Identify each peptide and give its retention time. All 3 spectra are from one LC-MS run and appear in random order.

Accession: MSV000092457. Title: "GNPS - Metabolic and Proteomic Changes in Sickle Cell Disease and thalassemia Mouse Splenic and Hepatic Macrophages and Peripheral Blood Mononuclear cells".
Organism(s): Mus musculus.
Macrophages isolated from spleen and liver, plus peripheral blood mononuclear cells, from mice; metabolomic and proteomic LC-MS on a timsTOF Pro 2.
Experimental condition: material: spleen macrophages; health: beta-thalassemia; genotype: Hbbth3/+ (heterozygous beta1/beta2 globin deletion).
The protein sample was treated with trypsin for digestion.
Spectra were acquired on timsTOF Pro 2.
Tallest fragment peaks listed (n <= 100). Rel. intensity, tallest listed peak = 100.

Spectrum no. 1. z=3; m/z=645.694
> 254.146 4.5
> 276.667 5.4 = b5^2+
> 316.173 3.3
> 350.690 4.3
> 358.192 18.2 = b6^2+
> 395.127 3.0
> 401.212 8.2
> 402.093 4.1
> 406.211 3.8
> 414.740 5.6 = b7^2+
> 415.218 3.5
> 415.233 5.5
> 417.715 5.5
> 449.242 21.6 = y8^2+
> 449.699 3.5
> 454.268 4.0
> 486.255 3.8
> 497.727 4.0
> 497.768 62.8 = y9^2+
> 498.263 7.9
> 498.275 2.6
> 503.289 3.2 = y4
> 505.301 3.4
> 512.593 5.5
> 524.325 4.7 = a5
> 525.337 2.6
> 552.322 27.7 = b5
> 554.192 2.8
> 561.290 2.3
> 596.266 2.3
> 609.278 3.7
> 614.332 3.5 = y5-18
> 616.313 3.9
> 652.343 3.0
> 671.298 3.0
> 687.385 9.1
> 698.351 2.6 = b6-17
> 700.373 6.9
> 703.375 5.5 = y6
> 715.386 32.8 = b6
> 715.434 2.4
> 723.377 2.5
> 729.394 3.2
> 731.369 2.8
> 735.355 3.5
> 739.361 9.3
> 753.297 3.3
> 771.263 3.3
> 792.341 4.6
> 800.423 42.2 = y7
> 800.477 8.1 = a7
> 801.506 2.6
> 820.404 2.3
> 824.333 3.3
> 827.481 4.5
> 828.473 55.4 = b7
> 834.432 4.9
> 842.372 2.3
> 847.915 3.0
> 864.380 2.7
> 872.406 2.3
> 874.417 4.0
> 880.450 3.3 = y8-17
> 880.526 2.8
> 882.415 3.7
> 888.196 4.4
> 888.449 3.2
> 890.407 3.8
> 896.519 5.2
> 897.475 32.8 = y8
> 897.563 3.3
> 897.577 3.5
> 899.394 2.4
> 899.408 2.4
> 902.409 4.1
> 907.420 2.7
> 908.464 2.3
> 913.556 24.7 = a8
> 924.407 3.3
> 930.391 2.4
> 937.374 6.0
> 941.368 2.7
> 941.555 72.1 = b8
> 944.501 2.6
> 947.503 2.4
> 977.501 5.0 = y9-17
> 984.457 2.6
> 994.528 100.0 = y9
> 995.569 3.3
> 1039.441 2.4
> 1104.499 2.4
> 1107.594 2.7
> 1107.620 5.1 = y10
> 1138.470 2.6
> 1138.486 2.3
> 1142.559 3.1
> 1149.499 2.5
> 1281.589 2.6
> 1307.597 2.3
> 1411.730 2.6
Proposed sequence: RAPQVYILPPPAEQLSR
Reliability: 99%
Elution time: 28.0 minutes

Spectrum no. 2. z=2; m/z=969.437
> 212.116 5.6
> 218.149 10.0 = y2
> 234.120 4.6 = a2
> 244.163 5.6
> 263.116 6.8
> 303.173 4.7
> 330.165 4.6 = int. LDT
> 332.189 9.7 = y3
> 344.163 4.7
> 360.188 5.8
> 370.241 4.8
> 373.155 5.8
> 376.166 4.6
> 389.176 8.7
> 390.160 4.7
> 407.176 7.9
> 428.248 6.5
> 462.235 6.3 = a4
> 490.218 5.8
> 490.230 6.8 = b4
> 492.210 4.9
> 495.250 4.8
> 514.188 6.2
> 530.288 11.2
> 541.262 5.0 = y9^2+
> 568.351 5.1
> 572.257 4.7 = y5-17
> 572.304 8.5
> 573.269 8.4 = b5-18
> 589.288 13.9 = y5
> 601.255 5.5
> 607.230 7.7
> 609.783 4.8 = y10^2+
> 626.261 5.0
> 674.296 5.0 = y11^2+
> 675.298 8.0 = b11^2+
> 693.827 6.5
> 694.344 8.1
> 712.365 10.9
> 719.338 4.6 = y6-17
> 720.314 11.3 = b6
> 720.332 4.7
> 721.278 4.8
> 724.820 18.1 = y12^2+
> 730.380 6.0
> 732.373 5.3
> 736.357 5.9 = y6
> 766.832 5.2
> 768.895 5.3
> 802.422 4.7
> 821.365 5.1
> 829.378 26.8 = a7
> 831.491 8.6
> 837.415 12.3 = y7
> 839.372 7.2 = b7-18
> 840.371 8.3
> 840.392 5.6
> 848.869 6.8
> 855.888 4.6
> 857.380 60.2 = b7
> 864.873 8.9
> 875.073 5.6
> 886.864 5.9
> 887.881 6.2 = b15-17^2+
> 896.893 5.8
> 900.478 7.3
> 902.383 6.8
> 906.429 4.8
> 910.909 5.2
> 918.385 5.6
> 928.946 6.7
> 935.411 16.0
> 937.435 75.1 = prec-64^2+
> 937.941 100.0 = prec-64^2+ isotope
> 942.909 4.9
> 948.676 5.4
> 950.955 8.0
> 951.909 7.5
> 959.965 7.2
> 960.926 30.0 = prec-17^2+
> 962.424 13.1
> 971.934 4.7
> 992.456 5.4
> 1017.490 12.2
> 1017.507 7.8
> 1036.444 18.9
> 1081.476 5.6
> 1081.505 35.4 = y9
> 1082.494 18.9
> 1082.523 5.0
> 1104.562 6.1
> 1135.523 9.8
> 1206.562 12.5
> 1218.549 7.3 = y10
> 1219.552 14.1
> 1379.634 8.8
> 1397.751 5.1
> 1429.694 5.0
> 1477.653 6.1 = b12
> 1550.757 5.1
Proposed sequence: FNLDTEHPM[Oxidation]TFQENAK
Reliability: 90%
Competing matches: FNLDTEHP[Oxidation]MTFQENAK (confidence 5%)
Elution time: 20.8 minutes

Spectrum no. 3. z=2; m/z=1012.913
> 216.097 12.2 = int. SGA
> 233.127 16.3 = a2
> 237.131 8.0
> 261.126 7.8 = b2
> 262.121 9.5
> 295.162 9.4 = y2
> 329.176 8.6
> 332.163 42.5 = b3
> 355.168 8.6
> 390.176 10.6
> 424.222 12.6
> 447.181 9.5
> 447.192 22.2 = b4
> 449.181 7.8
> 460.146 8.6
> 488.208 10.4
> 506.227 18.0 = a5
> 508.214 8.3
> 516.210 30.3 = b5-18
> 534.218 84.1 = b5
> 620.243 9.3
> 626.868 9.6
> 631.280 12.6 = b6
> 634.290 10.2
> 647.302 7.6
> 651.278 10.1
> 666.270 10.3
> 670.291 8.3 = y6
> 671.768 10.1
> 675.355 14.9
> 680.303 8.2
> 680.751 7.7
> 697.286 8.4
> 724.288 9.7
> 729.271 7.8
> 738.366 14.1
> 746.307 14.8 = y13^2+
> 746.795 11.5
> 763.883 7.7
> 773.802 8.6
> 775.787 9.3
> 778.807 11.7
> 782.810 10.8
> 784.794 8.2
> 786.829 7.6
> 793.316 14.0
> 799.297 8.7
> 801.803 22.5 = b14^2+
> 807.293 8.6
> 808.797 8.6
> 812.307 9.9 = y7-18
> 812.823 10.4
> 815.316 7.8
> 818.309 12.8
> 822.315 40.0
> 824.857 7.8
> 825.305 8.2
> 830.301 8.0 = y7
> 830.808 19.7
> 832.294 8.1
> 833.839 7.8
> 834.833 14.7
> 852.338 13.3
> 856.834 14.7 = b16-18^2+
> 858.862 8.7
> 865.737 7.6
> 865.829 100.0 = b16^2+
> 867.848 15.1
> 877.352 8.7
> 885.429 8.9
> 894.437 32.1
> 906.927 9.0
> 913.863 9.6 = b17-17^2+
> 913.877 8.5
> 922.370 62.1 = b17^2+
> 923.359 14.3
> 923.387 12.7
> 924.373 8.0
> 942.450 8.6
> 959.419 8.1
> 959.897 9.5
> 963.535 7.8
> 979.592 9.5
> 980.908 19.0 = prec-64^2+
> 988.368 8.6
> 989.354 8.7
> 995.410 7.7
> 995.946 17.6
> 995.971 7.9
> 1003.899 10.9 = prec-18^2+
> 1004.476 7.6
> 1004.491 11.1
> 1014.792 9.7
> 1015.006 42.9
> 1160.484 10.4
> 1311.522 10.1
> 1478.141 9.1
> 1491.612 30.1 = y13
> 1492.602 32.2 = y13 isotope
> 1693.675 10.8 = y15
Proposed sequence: M[Oxidation]LADSPPQDHSC[Carbamidomethyl]C[Carbamidomethyl]SGALY
Reliability: 99%
Elution time: 20.5 minutes